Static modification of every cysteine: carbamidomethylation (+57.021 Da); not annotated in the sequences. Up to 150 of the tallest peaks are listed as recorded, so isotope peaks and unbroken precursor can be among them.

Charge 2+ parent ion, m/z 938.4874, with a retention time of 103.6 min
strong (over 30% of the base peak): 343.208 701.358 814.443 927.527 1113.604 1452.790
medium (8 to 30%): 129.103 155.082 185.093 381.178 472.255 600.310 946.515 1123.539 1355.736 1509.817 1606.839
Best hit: DPGPGPEIWLLTGAEPAR
Confidence in the match: confident, 99%
Modified residues: none
Chemical formula: C85H130N22O26
Matched intensity: 88%
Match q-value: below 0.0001
Precursor neutral mass: 1874.960 Da
Order taken from the database: D1-P4, E7-I8, G13-A14, P16-R18
Assignments: internal PG (155.08); a2 (185.09); y3 (343.21); internal PGPE (381.18); y4 (472.26); y6 (600.31); y7 (701.36); y8 (814.44); y9 (927.53); y10 (1113.60); y12 (1355.74); y13 (1452.79); y14 (1509.82)

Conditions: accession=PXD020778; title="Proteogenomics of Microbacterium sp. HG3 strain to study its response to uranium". The sample was sourced from Microbacterium sp. Experimental condition: strain: HG3. Proteolysis was carried out with trypsin. The instrument in this experiment was Q Exactive HF.